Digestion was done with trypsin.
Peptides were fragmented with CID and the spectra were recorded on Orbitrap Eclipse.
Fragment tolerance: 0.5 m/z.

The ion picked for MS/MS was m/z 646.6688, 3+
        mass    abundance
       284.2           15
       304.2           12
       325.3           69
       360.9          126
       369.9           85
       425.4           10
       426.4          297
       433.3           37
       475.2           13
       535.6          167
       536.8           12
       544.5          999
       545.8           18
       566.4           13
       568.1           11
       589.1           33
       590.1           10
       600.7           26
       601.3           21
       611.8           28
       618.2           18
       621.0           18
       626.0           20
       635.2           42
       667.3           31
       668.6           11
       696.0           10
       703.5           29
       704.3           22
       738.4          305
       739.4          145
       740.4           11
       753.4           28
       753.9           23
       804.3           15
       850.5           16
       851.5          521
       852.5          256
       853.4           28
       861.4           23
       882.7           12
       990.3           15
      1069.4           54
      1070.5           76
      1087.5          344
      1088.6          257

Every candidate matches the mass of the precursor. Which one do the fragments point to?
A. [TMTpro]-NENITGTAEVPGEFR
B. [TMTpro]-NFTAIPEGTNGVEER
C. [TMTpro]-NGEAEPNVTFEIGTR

B fits best. The b and y ions that match come to 2 for A, 14 for B and 1 for C.

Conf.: very high, 99%
Explained peaks: 369.9 -> b4++, 426.4 -> b5++, 433.3 -> y3+, 535.6 -> y10-H2O++ or y10-NH3++, 544.5 -> y10++, 589.1 -> y5+, 590.1 -> y5+ M+1, 600.7 -> y11++, 667.3 -> b3+, 738.4 -> b4+, 739.4 -> b4+ M+1, 753.4 -> b12++, 804.3 -> y7+, 851.5 -> b5+, 852.5 -> b5+ M+1, 861.4 -> y8+, 1070.5 -> y10-NH3+, 1087.5 -> y10+, 1088.6 -> y10+ M+1